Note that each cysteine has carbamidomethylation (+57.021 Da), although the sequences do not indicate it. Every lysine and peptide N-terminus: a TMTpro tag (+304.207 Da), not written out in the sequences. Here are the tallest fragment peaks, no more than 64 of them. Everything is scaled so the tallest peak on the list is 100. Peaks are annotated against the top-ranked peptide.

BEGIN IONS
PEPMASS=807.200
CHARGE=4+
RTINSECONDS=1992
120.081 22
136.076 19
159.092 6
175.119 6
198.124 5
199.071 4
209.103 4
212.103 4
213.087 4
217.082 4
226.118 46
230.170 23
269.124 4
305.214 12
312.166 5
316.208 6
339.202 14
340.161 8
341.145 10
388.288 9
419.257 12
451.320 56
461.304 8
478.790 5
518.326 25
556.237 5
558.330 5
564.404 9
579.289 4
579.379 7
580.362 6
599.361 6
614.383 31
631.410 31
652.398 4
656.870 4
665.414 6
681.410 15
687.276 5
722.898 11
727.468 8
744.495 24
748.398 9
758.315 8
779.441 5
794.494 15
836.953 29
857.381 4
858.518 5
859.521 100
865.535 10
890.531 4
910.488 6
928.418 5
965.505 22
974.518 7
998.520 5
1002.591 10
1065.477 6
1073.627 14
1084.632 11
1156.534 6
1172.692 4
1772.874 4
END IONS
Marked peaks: 451.320 = y1, 580.362 = y2, 681.410 = y3, 794.494 = y4, 865.535 = y5, 1002.591 = y6, 1073.627 = y7, 1172.692 = y8, 965.505 = y17++, 419.257 = b1, 518.326 = b2, 631.410 = b3, 744.495 = b4, 859.521 = b5, 1084.632 = b7, 614.383 = b3-NH3, 727.468 = b4-NH3, 198.124 = internal PQ-CO, 199.071 = internal SE-H2O, 209.103 = internal AH, 212.103 = internal PGG, 213.087 = internal DP, 217.082 = internal SE, 226.118 = internal PQ, 269.124 = internal PGGG, 339.202 = internal PQL, 340.161 = internal PGGGA, 341.145 = internal DPQ, 305.214 = whole tag
Candidate peptides:
* NVLLDPQLVPGGGASEMAVAHALTEK, probability 0.99
Elemental formula: C130[13C]14H239N33[15N]4O43S; Cleavages seen: 15 of 25; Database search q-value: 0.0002; Protein match: T-complex protein 1 subunit gamma (Cct3, P80318); Protein positions: 400-425

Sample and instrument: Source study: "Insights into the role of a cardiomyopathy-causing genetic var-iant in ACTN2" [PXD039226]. Sampled organism(s): Mus musculus. The study asks how the cardiomyopathy-causing Actn2 p.Met228Thr missense variant affects the developing heart, using homozygous mouse embryos, which die before birth. Ventricles from wild-type and homozygous E15.5 embryos (6 per group) were compared by TMT-labelled quantitative proteomics, multiplexed in a single run. Sample details: strain: C57BL/6J; material: embryonic heart ventricle; time: embryonic day 15.5; multiplexed genotypes: wild type and homozygous Actn2 p.Met228Thr (6 each). Enzyme used for proteolysis: trypsin. Spectra from Q Exactive HF.